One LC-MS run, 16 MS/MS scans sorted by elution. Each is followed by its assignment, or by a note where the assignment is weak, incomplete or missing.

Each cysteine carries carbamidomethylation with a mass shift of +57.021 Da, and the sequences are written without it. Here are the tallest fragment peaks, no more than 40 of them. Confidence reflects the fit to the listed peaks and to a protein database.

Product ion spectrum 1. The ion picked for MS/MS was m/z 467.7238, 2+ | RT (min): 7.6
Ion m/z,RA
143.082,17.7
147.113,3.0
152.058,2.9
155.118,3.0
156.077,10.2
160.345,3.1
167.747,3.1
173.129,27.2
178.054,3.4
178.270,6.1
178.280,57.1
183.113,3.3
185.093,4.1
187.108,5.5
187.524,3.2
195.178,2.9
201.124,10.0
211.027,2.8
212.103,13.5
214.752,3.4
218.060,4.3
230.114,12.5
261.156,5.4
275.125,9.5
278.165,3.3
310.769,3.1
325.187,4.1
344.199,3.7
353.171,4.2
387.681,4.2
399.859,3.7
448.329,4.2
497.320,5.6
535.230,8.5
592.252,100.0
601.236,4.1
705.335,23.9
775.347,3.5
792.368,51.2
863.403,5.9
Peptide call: AASLGCNNK
Assignment confidence: 99%
PTMs: only the fixed ones
Monoisotopic mass: 933.4338 Da
Residues the ladder does not order: C6-N7
Annotation:
mz,ion
143.082,b2
147.113,y1
173.129,int(SL-CO)
183.113,int(SL-H2O)
201.124,int(SL)
212.103,b3-H2O
218.060,int(GC)
230.114,b3
261.156,y2
325.187,b4-H2O
353.171,y6^2
387.681,y7-H2O^2
535.230,y4
592.252,y5
705.335,y6
775.347,y7-NH3
792.368,y7
863.403,y8

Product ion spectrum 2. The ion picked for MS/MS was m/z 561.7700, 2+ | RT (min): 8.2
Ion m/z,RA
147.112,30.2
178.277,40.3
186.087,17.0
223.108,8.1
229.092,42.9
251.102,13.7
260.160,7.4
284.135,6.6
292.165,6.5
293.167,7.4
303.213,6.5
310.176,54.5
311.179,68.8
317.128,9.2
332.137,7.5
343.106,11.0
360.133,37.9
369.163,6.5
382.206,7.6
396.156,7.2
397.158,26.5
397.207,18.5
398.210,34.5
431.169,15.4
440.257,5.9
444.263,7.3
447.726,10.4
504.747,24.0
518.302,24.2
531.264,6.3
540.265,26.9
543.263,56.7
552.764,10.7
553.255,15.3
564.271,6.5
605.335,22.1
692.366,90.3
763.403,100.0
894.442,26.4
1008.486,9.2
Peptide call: [+43.0058]-ANMASSSQRK
Assignment confidence: 90%
PTMs: carbamylation on the N-terminus
Monoisotopic mass: 1121.5248 Da
Protein match: Centrin-2 (CETN2, P41208)
Residues the ladder does not order: S7-Q8
Annotation:
mz,ion
147.112,y1
229.092,b2
303.213,y2
317.128,int(NMA)
332.137,a3
343.106,b3-NH3
360.133,b3
382.206,y7^2
431.169,b4
447.726,y8^2
504.747,y9^2
518.302,y4
552.764,precursor-H2O^2
553.255,precursor-NH3^2
605.335,y5
692.366,y6
763.403,y7
894.442,y8
1008.486,y9

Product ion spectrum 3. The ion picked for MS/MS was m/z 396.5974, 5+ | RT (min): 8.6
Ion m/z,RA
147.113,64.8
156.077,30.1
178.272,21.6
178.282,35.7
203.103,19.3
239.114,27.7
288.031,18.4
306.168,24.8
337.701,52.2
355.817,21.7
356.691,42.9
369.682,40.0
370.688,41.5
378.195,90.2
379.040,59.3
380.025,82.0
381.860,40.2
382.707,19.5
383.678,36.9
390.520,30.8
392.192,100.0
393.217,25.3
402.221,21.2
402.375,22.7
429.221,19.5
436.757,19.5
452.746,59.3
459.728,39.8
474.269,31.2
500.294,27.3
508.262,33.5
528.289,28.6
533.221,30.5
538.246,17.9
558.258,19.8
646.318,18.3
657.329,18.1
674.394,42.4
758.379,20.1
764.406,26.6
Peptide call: [+43.0058]-THHRAHYETEGSRGAVK
Assignment confidence: 25%
Could also be: another sequence or form (75%)
Annotation:
mz,ion
147.113,y1
337.701,y7^2
383.678,b6-NH3^2
392.192,b6^2
393.217,y8-H2O^2
402.221,y8^2
452.746,y9^2
508.262,y10-H2O^2
538.246,b8^2
558.258,b4-NH3
646.318,b5
674.394,y7

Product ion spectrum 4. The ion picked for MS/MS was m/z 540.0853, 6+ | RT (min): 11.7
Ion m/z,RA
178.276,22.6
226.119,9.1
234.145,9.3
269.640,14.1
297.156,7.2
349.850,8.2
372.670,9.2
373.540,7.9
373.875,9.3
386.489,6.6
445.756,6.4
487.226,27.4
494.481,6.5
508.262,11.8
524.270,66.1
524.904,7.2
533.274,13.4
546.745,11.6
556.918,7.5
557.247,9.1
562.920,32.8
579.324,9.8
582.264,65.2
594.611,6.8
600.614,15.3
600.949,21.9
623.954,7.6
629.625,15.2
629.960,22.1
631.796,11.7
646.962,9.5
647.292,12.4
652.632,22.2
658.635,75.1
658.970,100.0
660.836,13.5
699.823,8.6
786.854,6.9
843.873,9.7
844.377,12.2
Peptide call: SRSSS[+79.9663]PGKPQAVSSLNSSHSRSHGNDHHSK
Assignment confidence: 55%
Could also be: SRSS[+79.9663]SPGKPQAVSSLNSSHSRSHGNDHHSK (15%); SRS[+79.9663]SSPGKPQAVSSLNSSHSRSHGNDHHSK (10%); S[+79.9663]RSSSPGKPQAVSSLNSSHSRSHGNDHHSK (10%)
The site of the modification is ambiguous.
Protein match: AF4/FMR2 family member 4 (AFF4, Q9UHB7)
Annotation (best match):
mz,ion
226.119,int(PQ)
234.145,y2
297.156,int(PQA)
487.226,b5-H3PO4
508.262,y4
524.904,y14^3
533.274,b11-H3PO4^2
546.745,b10^2
562.920,y15^3
579.324,int(PGKPQA)
582.264,b11^2
600.614,y16^3
600.949,y16^3 isotope
629.625,y17^3
629.960,y17^3 isotope
631.796,b12^2
658.635,y18^3
658.970,b19^3
699.823,y12^2
786.854,y14^2
843.873,y15^2
844.377,y15^2 isotope

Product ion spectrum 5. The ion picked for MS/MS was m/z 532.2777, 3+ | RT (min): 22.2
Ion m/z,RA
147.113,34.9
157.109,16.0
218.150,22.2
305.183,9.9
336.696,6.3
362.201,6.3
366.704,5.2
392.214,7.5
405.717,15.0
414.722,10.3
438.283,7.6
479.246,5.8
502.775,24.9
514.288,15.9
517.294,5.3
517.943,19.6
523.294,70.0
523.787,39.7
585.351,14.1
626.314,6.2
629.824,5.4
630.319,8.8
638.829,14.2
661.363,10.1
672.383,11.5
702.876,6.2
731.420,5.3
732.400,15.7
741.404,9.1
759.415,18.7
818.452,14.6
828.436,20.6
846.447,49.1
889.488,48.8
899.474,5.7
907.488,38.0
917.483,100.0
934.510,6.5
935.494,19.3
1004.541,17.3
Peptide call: [+43.0058]-FKQESTVATERQK
Assignment confidence: 40%
Could also be: another sequence or form (60%)
Annotation:
mz,ion
147.113,y1
366.704,y6^2
629.824,y11-H2O^2
630.319,y11-NH3^2
638.829,y11^2
661.363,y5
702.876,y12^2
732.400,y6

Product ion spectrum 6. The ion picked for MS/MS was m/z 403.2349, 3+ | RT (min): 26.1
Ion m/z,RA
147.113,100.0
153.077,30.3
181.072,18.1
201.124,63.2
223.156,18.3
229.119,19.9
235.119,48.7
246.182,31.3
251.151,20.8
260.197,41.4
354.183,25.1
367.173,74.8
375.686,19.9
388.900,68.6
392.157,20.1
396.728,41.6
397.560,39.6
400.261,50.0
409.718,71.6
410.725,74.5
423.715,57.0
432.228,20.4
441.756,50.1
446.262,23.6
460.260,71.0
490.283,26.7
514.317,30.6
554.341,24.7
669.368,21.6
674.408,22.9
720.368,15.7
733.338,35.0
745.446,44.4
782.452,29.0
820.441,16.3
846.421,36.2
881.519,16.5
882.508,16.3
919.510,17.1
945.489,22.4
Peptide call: [+43.0058]-HLDGRQIVVK
Assignment confidence: 85%
Could also be: another sequence or form (15%)
PTMs: carbamylation on the N-terminus
Monoisotopic mass: 1206.6833 Da
Protein match: DnaJ homolog subfamily A member 2 (DNAJA2, O60884)
Residues the ladder does not order: L2-D3, G4-Q6
Annotation:
mz,ion
147.113,y1
153.077,a1
181.072,b1
246.182,y2
367.173,b6-NH3^2
375.686,b6^2
397.560,precursor-NH3^3
400.261,y7^2
423.715,b7-NH3^2
432.228,b7^2
514.317,y9^2
733.338,b6-NH3
846.421,b7-NH3
945.489,b8-NH3

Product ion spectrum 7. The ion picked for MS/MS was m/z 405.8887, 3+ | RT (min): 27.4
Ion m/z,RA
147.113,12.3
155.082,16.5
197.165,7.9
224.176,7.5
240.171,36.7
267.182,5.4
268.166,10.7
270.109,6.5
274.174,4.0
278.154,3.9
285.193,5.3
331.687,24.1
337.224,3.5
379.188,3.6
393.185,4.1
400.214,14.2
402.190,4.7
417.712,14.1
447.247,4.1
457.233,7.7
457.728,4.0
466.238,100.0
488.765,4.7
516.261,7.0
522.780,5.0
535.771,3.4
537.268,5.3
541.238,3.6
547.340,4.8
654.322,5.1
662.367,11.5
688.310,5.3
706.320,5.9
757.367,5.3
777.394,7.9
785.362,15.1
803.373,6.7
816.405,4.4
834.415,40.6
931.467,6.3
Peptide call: [+43.0058]-KLPGDDRLMK
Assignment confidence: 90%
PTMs: carbamylation on the N-terminus
Monoisotopic mass: 1214.6441 Da
Residues the ladder does not order: R7-L8
Annotation:
mz,ion
147.113,y1
155.082,int(PG)
267.182,b2-H2O
268.166,b2-NH3
270.109,int(PGD)
274.174,y4^2
278.154,y2
285.193,b2
331.687,y5^2
400.214,precursor-NH3^3
417.712,y7^2
457.233,y8-H2O^2
457.728,y8-NH3^2
466.238,y8^2
516.261,int(DRLM)
522.780,y9^2
537.268,b5-NH3
541.238,int(PGDDR)
547.340,y4
654.322,int(PGDDRL)
662.367,y5
777.394,y6
816.405,y7-H2O
834.415,y7
931.467,y8

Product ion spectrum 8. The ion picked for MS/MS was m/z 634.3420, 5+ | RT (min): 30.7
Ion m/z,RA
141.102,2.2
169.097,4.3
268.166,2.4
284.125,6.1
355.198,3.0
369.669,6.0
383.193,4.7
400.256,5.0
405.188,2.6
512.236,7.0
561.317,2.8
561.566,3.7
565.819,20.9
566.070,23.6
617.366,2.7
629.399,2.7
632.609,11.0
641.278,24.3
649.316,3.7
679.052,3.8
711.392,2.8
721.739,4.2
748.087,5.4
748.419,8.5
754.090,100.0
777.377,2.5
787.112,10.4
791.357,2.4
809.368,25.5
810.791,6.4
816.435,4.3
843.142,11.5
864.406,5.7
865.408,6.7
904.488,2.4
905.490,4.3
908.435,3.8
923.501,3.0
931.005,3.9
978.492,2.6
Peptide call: PADVEEPAVPQTPRVASIQGRPQDTKPGVK
Assignment confidence: 90%
PTMs: none
Monoisotopic mass: 3166.6735 Da
Protein match: RNA-binding protein 33 (RBM33, Q96EV2)
Residues the ladder does not order: P1-A2, T12-D24, T25-K26, P27-K30
Annotation:
mz,ion
141.102,a2
169.097,b2
268.166,int(PAV)
284.125,b3
355.198,a4
383.193,b4
400.256,y4
512.236,b5
629.399,y6
641.278,b6
679.052,y19^3
721.739,y20^3
754.090,y21^3
787.112,y22^3
791.357,b8-H2O
809.368,b8
810.791,y23^3
843.142,y24^3
908.435,b9

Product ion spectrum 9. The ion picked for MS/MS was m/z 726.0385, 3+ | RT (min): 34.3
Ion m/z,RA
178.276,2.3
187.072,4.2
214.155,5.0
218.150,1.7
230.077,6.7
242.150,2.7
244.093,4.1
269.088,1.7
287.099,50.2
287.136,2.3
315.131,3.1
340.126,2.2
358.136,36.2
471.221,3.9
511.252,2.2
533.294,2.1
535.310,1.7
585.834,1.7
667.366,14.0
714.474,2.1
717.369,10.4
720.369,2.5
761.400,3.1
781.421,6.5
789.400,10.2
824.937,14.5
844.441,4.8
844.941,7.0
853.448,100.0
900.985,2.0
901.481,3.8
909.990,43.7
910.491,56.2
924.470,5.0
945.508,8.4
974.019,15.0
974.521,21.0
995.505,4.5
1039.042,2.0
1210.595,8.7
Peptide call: [+43.0058]-GEGAIGSLDYTPEERRALAK
Assignment confidence: 90%
PTMs: carbamylation on the N-terminus
Monoisotopic mass: 2175.0920 Da
Residues the ladder does not order: G1-E2, L8-D9, P12-E14, R15-L18, A19-K20
Annotation:
mz,ion
187.072,int(EG)
218.150,y2
230.077,b2
242.150,int(GAI)
269.088,b3-H2O
287.099,b3
340.126,b4-H2O
358.136,b4
471.221,b5
535.310,y9^2
585.834,y10^2
667.366,y11^2
714.474,y6
720.369,precursor-NH3^3
781.421,y13^2
824.937,y14^2
844.441,y15-H2O^2
844.941,y15-NH3^2
853.448,y15^2
900.985,y16-H2O^2
901.481,y16-NH3^2
909.990,y16^2
910.491,y16^2 isotope
945.508,y17^2
974.019,y18^2
974.521,y18^2 isotope

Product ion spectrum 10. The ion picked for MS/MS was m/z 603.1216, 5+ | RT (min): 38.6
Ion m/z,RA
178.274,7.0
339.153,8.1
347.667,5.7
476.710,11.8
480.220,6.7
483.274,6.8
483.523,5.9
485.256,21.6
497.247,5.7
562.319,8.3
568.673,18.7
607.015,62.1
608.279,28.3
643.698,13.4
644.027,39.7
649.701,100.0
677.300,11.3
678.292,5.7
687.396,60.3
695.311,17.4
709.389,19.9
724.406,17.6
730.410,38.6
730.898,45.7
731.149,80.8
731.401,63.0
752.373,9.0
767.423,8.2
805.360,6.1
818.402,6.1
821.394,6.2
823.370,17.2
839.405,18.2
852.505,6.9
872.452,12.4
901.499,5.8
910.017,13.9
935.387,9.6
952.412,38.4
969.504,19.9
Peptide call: [+43.0058]-ALHDQSQELQDAAGHRQLLLRELQAK
Assignment confidence: 40%
Could also be: another sequence or form (60%)
Annotation:
mz,ion
339.153,b6-H2O^2
476.710,b8^2
480.220,b4
568.673,y15^3
607.015,y16^3
608.279,b5
649.701,y17^3
677.300,b6-H2O
687.396,y18^3
695.311,b6
730.410,y19^3
805.360,b7-H2O
823.370,b7
852.505,y15^2
901.499,y16-NH3^2
910.017,y16^2
935.387,b8-NH3
952.412,b8

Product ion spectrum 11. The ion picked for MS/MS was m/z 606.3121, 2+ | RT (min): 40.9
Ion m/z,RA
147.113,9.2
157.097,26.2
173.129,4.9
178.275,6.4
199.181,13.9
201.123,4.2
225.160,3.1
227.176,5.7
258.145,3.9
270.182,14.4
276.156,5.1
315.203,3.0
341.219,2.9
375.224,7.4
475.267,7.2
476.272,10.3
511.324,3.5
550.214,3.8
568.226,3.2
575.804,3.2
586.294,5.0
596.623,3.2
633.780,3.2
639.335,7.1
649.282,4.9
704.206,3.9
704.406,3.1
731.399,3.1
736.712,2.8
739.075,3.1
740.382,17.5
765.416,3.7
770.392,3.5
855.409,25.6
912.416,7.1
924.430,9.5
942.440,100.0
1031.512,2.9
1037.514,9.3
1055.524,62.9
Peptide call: [+43.0058]-ILSDTYTVEK
Assignment confidence: 70%
Could also be: another sequence or form (30%)
Annotation:
mz,ion
147.113,y1
157.097,b1
173.129,int(LS-CO)
201.123,int(LS)
258.145,y2-H2O
270.182,b2
276.156,y2
375.224,y3
476.272,y4
639.335,y5
740.382,y6
855.409,y7
924.430,y8-H2O
942.440,y8
1037.514,y9-H2O
1055.524,y9

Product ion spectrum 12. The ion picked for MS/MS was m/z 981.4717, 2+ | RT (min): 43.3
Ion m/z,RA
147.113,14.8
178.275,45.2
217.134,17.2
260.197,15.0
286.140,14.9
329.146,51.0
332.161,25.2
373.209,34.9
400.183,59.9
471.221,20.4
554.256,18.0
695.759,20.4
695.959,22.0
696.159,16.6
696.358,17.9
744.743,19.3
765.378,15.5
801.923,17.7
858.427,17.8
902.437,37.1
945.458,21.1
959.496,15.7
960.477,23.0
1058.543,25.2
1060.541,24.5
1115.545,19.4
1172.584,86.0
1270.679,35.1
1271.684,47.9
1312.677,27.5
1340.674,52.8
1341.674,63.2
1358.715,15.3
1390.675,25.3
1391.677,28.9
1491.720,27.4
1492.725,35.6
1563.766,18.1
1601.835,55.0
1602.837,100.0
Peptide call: [+43.0058]-GLDAATFQNVHDFNELK
Assignment confidence: 85%
Could also be: another sequence or form (15%)
PTMs: carbamylation on the N-terminus
Monoisotopic mass: 1960.9279 Da
Protein match: Centrosome and spindle pole-associated protein 1 (CSPP1, Q1MSJ5)
Residues the ladder does not order: G1-D3, F7-Q8, N9-V10, D12-E15
Annotation:
mz,ion
147.113,y1
260.197,y2
329.146,b3
400.183,b4
471.221,b5
554.256,b6-H2O
765.378,y6
902.437,y7
1115.545,y9
1390.675,y11
1391.677,y11 isotope
1491.720,y12
1492.725,y12 isotope

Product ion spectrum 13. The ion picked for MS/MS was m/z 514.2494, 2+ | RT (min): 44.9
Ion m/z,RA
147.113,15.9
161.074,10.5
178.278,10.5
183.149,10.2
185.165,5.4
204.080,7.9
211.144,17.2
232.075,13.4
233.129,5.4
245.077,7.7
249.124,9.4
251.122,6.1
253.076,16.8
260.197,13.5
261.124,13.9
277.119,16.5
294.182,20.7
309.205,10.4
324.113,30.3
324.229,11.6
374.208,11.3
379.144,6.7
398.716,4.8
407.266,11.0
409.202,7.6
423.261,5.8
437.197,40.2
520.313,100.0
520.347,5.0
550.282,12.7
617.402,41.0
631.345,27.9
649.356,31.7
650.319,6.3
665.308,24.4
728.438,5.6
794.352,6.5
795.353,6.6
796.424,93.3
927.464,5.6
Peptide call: [+43.0058]-GMFEPYLK
Assignment confidence: 85%
Could also be: another sequence or form (15%)
PTMs: carbamylation on the N-terminus
Monoisotopic mass: 1026.4845 Da
Residues the ladder does not order: none
Annotation:
mz,ion
147.113,y1
204.080,a2
232.075,b2
233.129,int(PY-CO)
249.124,int(FE-CO)
260.197,y2
261.124,int(PY)
277.119,int(FE)
374.208,int(PYL)
379.144,b3
398.716,y6^2
423.261,y3
520.313,y4
631.345,y5-H2O
649.356,y5
796.424,y6
927.464,y7

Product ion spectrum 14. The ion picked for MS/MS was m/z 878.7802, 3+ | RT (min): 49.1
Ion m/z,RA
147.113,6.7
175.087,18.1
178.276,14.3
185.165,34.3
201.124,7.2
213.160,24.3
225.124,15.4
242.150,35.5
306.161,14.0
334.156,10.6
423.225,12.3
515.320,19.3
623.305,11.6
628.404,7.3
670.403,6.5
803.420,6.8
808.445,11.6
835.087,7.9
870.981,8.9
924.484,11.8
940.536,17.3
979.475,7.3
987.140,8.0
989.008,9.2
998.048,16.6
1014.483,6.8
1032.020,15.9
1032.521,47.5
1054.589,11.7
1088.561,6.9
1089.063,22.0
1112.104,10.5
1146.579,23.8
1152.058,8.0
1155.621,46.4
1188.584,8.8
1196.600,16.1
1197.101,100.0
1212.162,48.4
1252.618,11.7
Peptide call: LQTDISELEN[+0.9840]RELLEQVAEFEK
Assignment confidence: 90%
PTMs: deamidation on N10
Monoisotopic mass: 2633.3072 Da
Residues the ladder does not order: L1-Q2, L8-E9, N10-L14, E15-V17, A18-E19, F20-E21
Annotation:
mz,ion
147.113,y1
201.124,int(IS)
225.124,b2-NH3
242.150,b2
423.225,y3
623.305,y5
803.420,y13^2
924.484,y15^2
979.475,y8
989.008,y16^2
1032.521,y17^2
1089.063,y18^2
1146.579,y19^2
1188.584,y20-NH3^2
1197.101,y20^2
1252.618,y21-NH3^2

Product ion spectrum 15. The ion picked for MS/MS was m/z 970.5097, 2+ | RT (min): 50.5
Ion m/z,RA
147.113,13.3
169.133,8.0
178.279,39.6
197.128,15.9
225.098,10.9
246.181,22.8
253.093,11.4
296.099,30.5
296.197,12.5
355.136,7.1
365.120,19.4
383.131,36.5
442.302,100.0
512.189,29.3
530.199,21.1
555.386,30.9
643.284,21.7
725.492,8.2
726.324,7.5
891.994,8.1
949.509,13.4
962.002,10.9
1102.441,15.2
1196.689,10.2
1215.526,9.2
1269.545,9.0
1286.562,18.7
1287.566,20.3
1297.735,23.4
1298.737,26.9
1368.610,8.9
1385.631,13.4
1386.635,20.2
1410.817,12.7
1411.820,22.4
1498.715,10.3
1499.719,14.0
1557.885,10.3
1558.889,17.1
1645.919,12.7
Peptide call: [+43.0058]-DHSFLTNDELAVLPVVK
Assignment confidence: 85%
Could also be: another sequence or form (15%)
PTMs: carbamylation on the N-terminus
Monoisotopic mass: 1939.0051 Da
Protein match: Tyrosine-protein phosphatase non-receptor type 13 (PTPN13, Q12923)
Residues the ladder does not order: D1-H2, N7-E9, P14-V15
Annotation:
mz,ion
147.113,y1
169.133,int(PV-CO)
197.128,int(PV)
225.098,int(HS)
246.181,y2
296.099,b2
296.197,int(PVV)
355.136,a3
365.120,b3-H2O
383.131,b3
442.302,y4
512.189,b4-H2O
530.199,b4
555.386,y5
643.284,b5
725.492,y7
726.324,b6-H2O
962.002,precursor-NH3^2
1102.441,b9
1196.689,y11
1215.526,b10
1269.545,b11-NH3
1286.562,b11
1287.566,b11 isotope
1297.735,y12
1298.737,y12 isotope
1368.610,b12-NH3
1385.631,b12
1386.635,b12 isotope
1410.817,y13
1498.715,b13
1499.719,b13 isotope
1557.885,y14
1558.889,y14 isotope

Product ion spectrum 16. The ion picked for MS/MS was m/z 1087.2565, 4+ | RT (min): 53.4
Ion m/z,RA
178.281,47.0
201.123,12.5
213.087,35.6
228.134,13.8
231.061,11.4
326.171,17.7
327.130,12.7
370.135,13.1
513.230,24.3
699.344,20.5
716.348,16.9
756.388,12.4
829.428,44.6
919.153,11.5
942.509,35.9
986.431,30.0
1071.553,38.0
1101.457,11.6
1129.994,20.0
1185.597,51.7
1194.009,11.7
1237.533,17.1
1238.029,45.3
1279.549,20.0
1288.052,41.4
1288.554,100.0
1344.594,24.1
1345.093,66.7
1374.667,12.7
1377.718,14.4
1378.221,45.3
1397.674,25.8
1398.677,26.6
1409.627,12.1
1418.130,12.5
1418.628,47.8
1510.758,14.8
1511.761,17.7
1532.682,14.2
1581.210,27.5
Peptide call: KLSEEEILENPDLFLTSEATDYGRQ[+0.9840]LHDDYFYHDEL
Assignment confidence: 25%
Could also be: KLSEEEILENPDLFLTSEATDYGR[+0.9840]QLHDDYFYHDEL (10%); another sequence or form (65%)
The site of the modification is ambiguous.
Annotation (best match):
mz,ion
201.123,int(LS)
213.087,int(PD)
231.061,int(DD)
326.171,int(PDL)
327.130,int(NPD)
513.230,y4
699.344,b12^2
716.348,b6
829.428,b7
942.509,b8
986.431,y7
1071.553,b9
1101.457,y8
1129.994,y18^2
1185.597,b10
1238.029,y20^2
1279.549,y21-H2O^2
1288.554,y21^2
1345.093,y22^2
1397.674,b12
1398.677,b12 isotope
1409.627,y23-H2O^2
1418.628,y23^2
1510.758,b13
1511.761,b13 isotope
1532.682,y25^2
1581.210,y26^2

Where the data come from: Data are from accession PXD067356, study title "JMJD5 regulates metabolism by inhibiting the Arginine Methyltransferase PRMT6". Species listed for the study: Homo sapiens and Mus musculus. Sample details: genotype: JMJD5 wild type. Digestion: trypsin. Fragmentation was carried out by HCD, with Orbitrap Fusion Lumos as the instrument.